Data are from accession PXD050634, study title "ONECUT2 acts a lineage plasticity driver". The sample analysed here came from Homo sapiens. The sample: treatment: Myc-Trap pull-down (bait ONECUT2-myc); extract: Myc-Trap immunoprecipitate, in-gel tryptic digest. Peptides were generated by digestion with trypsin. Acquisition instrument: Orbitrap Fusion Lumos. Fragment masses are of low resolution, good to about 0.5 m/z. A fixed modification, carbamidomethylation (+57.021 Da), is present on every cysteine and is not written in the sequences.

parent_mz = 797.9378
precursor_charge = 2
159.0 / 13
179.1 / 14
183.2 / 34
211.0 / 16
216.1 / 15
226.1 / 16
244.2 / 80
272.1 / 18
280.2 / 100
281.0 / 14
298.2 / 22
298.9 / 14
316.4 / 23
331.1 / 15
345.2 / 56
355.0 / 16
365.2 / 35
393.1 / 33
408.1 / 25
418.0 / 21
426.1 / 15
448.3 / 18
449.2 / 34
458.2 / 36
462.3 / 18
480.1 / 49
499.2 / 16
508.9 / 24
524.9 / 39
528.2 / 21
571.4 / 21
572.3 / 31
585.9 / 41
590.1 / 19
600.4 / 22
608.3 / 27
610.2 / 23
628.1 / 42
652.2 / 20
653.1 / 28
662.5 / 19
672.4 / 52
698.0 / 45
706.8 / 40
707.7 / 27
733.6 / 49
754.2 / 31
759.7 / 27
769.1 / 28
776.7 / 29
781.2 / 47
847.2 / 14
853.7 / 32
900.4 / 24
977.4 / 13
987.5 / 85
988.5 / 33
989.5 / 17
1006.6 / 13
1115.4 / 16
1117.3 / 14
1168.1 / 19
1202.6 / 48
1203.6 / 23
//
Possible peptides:
#1 [Gln->pyro-Glu]-QAPLSQSDITILTPK (almost certain, 99%)
Mods: cyclisation to pyroglutamate on the N-terminus; Chemical formula: C71H119N17O24; Explained intensity: 42%; Bond coverage: 11 of 14; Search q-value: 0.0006; Precursor neutral mass: 1593.861 Da; Residues the ladder does not order: Q1-A2, D8-I9, P14-K15
Ions assigned:
183.2: b2
226.1: y2-18
244.2: y2
280.2: b3
345.2: y3
365.2: a4
393.1: b4
458.2: y4
480.1: b5
571.4: y5
608.3: b6
672.4: y6
706.8: y13^2+
900.4: y8
987.5: y9
988.5: y9 M+1
1202.6: y11
1203.6: y11 M+1